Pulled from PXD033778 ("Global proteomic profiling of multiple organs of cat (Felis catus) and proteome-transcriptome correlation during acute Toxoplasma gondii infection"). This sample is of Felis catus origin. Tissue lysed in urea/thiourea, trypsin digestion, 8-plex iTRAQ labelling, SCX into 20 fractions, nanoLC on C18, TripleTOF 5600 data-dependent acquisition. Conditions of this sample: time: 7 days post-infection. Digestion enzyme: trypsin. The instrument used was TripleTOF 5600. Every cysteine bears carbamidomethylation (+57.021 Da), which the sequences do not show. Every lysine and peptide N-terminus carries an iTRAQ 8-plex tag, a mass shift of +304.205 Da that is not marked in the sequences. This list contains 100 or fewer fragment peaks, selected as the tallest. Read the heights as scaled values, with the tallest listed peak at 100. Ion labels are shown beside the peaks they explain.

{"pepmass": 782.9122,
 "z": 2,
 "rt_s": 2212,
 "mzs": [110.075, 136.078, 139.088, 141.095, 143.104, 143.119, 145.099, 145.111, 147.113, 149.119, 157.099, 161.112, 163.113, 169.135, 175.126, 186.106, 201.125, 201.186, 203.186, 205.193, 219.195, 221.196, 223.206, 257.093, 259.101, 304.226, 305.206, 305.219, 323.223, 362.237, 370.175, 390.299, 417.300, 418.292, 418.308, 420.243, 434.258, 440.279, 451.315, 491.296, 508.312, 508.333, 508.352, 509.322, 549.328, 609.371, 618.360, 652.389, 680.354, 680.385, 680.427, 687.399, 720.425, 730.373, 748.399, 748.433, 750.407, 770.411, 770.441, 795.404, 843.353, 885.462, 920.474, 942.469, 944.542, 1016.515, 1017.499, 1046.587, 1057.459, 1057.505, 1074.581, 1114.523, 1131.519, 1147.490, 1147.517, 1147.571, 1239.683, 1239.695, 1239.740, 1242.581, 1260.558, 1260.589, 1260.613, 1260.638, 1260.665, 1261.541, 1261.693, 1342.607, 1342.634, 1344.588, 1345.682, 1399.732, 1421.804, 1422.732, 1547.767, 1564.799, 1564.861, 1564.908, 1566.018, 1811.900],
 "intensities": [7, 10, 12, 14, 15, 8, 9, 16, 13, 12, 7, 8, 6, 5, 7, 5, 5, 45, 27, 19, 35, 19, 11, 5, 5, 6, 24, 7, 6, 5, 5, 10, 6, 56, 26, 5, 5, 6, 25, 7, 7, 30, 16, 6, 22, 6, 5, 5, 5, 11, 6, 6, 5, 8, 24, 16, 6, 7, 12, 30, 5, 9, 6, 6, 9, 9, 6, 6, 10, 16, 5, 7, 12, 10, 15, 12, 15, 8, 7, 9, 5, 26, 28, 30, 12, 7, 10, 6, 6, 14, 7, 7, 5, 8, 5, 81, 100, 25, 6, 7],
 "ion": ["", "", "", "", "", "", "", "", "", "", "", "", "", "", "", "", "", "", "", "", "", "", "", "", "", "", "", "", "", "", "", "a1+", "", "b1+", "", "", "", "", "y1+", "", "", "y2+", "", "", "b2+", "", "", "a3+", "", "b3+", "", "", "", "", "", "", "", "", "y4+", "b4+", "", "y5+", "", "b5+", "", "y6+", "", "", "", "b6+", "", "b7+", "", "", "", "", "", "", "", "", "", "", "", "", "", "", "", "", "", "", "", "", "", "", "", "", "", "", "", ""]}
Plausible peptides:
1. LMMDFDGK [near certain]
PTMs: only the fixed ones
Molecular formula: C55[13C]14H113N15[15N]2O19S2
Calculated monoisotopic mass: 1563.8250 Da
Precursor error: -9.7 ppm
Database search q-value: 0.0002
Species: Felis catus
Stretches of unproven order: none